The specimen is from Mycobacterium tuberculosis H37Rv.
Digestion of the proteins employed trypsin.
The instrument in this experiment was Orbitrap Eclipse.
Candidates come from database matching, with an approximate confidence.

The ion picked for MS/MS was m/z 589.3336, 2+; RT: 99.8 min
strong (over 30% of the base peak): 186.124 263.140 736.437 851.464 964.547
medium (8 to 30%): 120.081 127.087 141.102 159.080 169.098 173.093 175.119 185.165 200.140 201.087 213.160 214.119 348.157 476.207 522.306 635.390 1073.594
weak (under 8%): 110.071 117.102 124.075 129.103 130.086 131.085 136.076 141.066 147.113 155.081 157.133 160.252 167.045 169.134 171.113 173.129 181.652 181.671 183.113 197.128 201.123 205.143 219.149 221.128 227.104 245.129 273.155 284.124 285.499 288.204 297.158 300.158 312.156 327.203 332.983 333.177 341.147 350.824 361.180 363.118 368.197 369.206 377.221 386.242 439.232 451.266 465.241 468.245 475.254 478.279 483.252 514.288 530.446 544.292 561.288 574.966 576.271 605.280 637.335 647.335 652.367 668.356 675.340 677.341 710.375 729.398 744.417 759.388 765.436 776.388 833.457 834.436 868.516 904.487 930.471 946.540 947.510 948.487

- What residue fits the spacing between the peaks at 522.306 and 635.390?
  The difference is 113.084, which corresponds to leucine or isoleucine (L/I), residue mass 113.084.

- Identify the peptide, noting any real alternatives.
  NVLDTLAYLR
Confidence: secure

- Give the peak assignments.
  136.076: immonium Y
175.119: y1
185.165: VL-CO internal
186.124: a2
213.160: VL internal
214.119: b2
288.204: y2
327.203: b3
451.266: y3
522.306: y4
635.390: y5
710.375: b7-NH3
736.437: y6
833.457: y7-H2O
834.436: y7-NH3
851.464: y7
946.540: y8-H2O
964.547: y8

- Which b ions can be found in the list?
  b2 and b3.

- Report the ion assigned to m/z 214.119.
  mz=214.119; ion=b2; description=the first 2 residues (NV), charge 1+